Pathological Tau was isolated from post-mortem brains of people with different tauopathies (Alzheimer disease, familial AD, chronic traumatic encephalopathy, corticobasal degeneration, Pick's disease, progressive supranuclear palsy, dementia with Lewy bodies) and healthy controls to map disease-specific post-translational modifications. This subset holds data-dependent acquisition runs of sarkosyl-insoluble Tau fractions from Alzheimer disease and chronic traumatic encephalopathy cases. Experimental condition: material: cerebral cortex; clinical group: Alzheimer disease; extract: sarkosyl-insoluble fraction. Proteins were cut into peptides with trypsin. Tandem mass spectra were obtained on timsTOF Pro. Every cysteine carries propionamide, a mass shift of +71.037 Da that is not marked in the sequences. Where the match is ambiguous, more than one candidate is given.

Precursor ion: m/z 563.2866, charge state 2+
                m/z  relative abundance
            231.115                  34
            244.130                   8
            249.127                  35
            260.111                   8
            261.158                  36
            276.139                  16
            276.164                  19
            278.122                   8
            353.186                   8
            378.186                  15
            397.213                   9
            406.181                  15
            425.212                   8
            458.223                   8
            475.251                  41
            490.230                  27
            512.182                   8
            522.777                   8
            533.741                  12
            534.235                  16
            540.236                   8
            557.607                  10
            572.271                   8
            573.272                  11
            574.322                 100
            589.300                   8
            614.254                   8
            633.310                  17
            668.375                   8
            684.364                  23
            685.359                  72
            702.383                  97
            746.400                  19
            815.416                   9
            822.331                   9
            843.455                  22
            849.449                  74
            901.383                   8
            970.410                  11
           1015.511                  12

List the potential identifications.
{"EFFQVDVNK": "99%"}

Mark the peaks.
y2-NH3	244.13
a2	249.13
y2	261.16
b3-H2O	406.18
y4-NH3	458.22
y4	475.25
internal FQVD	490.23
b4-H2O	534.24
y5	574.32
b5-H2O	633.31
y6-H2O	684.36
y6-NH3	685.36
y6	702.38
y7	849.45

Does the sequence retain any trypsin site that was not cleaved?
It has none.

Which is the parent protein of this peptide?
Glycogen debranching enzyme (AGL, P35573), residues 300 to 308.

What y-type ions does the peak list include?
y2, y4, y5, y6 and y7.

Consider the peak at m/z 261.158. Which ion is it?
m/z 261.158 is assigned as y2, that is, the last 2 residues (NK), charge 1+.